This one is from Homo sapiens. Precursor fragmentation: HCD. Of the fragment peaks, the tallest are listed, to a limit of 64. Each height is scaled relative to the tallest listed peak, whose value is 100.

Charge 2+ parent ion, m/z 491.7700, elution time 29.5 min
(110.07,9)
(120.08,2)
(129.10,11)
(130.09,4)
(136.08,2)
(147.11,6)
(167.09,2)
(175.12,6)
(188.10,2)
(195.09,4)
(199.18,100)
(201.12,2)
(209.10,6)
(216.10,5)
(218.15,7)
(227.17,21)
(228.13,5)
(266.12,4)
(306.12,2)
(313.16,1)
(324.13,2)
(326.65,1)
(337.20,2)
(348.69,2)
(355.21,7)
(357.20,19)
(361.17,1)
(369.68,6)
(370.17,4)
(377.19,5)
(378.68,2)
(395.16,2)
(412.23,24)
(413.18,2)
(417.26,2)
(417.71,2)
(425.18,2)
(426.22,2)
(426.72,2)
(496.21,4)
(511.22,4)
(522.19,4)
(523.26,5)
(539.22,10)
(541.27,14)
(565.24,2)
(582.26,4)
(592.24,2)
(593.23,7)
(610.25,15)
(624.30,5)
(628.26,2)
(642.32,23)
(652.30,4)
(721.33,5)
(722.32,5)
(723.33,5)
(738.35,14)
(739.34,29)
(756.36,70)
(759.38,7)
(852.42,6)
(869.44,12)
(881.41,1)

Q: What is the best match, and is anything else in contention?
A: LLNTEGHAK [fairly high]

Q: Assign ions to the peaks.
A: 147.11 (y1+), 218.15 (y2+), 355.21 (y3+), 412.23 (y4+), 541.27 (y5+), 642.32 (y6+), 756.36 (y7+), 378.68 (y7++), 869.44 (y8+), 227.17 (b2+), 129.10 (y1-H2O+), 130.09 (y1-NH3+), 201.12 (y2-NH3+), 337.20 (y3-H2O+), 523.26 (y5-H2O+), 624.30 (y6-H2O+), 738.35 (y7-H2O+), 739.34 (y7-NH3+), 369.68 (y7-H2O++), 370.17 (y7-NH3++), 852.42 (y8-NH3+), 426.22 (y8-H2O++), 199.18 (a2+), 167.09 (internal GH-CO), 188.10 (internal NT-CO), 195.09 (internal GH), 209.10 (internal HA), 216.10 (internal NT), 228.13 (internal LN), 266.12 (internal GHA), 306.12 (internal EGH-H2O), 324.13 (internal EGH), 395.16 (internal EGHA), 425.18 (internal TEGH), 110.07 (H immonium)

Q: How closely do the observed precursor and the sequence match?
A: The m/z should be 491.7694 in theory, so the error is +1.1 ppm.

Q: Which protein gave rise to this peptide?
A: Serine/threonine-protein kinase 3 (STK3, Q13188), residues 153 to 161; the same sequence is also encoded elsewhere (other genes: 1).

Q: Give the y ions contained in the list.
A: y1, y2, y3, y4, y5, y6, y7 and y8.

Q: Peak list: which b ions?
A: b2.